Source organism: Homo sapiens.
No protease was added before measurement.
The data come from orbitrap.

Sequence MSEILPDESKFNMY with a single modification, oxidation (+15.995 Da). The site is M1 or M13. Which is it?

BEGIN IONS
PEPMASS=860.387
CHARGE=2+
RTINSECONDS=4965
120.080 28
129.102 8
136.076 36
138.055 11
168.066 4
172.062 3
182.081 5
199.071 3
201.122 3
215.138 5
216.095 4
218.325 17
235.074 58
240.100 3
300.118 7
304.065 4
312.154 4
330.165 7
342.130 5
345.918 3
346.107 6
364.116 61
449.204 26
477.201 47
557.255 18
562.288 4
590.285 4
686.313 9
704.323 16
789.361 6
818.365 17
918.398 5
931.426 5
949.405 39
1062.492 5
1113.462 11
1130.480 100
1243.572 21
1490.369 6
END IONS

The site that agrees with b2 at 235.074, b3 at 364.116 and y9 at 1130.480 is M1 and not M13. The site is M1, that is, M[+15.9949]SEILPDESKFNMY.

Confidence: very strong
Peak annotations: {"imm(F)": 120.080, "imm(Y)": 136.076, "y1": 182.081, "b2": 235.074, "b3-CH4SO": 300.118, "internal SEI-H2O": 312.154, "internal SEI": 330.165, "internal PDE": 342.130, "b3-H2O": 346.107, "b3": 364.116, "a4": 449.204, "b4": 477.201, "internal PDESK": 557.255, "a5": 562.288, "b5": 590.285, "b12^2+": 704.323, "y6": 789.361, "y7": 918.398, "y9-NH3": 1113.462, "y9": 1130.480, "y10": 1243.572}